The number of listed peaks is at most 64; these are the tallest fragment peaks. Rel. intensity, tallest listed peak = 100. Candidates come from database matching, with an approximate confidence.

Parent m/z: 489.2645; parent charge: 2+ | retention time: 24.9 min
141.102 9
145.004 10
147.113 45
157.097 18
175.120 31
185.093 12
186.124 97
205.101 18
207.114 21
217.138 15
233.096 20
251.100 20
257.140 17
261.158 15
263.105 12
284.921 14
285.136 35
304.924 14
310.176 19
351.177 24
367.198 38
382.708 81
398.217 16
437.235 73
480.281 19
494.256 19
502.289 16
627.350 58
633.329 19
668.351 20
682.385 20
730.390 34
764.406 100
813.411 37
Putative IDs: {"NVHFIGYK": "high"}
Intensity explained: 61%; Cleavages seen: 6 of 7; Measured neutral mass: 976.514 Da; Stretches of unproven order: N1-V2
Ions assigned:
147.113	y1
186.124	a2
257.140	int HF-CO
261.158	int FI
285.136	int HF
310.176	y2
351.177	b3
367.198	y3
382.708	y6^2
398.217	int HFI
480.281	y4
627.350	y5
668.351	b6
764.406	y6
813.411	b7-H2O

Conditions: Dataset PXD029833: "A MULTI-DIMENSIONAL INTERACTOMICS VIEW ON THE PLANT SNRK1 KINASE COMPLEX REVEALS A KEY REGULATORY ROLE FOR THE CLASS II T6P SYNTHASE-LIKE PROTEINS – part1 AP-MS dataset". The sample originates from Arabidopsis thaliana. Cleaved with trypsin.